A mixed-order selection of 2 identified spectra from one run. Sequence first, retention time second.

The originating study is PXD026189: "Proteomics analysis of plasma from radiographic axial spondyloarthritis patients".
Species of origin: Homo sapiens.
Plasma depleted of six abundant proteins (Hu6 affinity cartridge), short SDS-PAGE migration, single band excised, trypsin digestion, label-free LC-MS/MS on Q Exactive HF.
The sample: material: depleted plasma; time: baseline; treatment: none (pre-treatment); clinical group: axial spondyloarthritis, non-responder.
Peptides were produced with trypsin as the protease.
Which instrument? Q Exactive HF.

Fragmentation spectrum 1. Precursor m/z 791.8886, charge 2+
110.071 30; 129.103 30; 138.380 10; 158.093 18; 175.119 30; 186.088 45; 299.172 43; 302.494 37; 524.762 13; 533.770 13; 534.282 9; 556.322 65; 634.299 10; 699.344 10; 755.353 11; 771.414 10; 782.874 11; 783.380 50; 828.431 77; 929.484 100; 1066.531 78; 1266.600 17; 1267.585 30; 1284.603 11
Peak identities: imm(H) (110.071), a2 (158.093), y1 (175.119), b2 (186.088), b3 (299.172), y10-H2O^2+ (524.762), y10^2+ (533.770), y5 (556.322), y11-NH3^2+ (634.299), y12^2+ (699.344), b6 (755.353), y7 (771.414), precursor-H2O^2+ (782.874), precursor-NH3^2+ (783.380), y8 (828.431), y9 (929.484), y10 (1066.531), y11-H2O (1266.600), y11-NH3 (1267.585), y11 (1284.603)
Leading candidate: NALW[+31.9898]HTGNTPGQVR
Certainty: good
Eluted at 32.1 min

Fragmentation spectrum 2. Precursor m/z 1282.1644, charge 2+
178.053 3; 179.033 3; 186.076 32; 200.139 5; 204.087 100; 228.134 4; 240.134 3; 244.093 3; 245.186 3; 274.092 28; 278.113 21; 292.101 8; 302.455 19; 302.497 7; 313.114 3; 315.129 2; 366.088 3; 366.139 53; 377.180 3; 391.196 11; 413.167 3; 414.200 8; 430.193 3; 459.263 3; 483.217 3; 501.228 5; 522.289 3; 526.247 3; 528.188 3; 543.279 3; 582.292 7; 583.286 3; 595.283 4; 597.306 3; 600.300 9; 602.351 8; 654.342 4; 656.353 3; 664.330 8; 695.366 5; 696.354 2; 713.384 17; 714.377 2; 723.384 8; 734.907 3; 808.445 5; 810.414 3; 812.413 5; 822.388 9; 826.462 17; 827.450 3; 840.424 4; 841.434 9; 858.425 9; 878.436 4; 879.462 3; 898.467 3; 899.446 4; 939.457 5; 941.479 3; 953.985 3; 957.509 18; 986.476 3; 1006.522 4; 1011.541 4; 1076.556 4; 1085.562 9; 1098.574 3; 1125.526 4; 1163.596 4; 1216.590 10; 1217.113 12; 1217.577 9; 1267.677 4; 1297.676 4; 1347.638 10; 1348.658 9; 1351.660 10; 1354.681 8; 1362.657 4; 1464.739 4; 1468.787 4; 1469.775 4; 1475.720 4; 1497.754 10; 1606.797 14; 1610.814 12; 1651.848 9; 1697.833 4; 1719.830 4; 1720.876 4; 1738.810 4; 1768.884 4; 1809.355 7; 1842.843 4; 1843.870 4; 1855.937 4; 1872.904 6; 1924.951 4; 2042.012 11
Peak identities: y2 (245.186), internal VYN (377.180), internal YNL (391.196), internal PDAE (413.167), b4 (414.200), internal VDQS (430.193), b5-H2O (483.217), b5 (501.228), y4 (522.289), internal PDAEL (526.247), b6-H2O (582.292), b6 (600.300), b7-H2O (695.366), b7-NH3 (696.354), b7 (713.384), b8-H2O (808.445), b8 (826.462), b16-H2O^2+ (840.424), b9 (957.509), b12 (1297.676), b13-NH3 (1351.660), b14 (1497.754), y15 (1606.797), b15 (1610.814), y16-H2O (1719.830), y16-NH3 (1720.876), b17 (1768.884), b18 (1855.937), b19-H2O (1924.951), b20 (2042.012)
Leading candidate: AVDQSVLLMKPDAELSASSVYNLL
Certainty: firm
Eluted at 86.9 min